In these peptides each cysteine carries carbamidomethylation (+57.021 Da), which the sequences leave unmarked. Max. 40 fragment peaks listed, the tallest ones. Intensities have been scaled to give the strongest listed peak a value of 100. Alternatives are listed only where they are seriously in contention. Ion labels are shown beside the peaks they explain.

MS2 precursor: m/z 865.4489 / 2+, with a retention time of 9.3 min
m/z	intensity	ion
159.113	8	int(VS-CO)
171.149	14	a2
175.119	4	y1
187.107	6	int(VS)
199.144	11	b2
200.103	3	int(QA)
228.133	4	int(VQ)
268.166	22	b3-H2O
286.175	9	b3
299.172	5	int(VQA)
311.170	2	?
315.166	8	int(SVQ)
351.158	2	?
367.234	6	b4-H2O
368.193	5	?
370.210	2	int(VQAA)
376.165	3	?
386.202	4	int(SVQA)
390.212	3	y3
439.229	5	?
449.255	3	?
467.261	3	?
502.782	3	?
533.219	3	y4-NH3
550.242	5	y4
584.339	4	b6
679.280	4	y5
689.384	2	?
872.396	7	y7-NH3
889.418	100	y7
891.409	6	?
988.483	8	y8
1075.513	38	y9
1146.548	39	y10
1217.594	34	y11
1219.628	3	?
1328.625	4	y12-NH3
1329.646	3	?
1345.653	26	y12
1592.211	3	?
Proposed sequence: VVSVQAASVPIECSQR
Assignment confidence: 0.99
Other contenders: none
PTMs: only the fixed ones
Chemical formula: C72H124N22O25S
Intensity explained: 90%
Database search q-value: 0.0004
Observed mass: 1728.883 Da
Order not fixed by the main ion series: P10-I11, S14-Q15

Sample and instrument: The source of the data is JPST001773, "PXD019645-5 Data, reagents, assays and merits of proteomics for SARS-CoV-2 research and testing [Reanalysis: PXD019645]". The proteins underwent trypsin digestion. Tandem mass spectra were obtained on Orbitrap Fusion Lumos.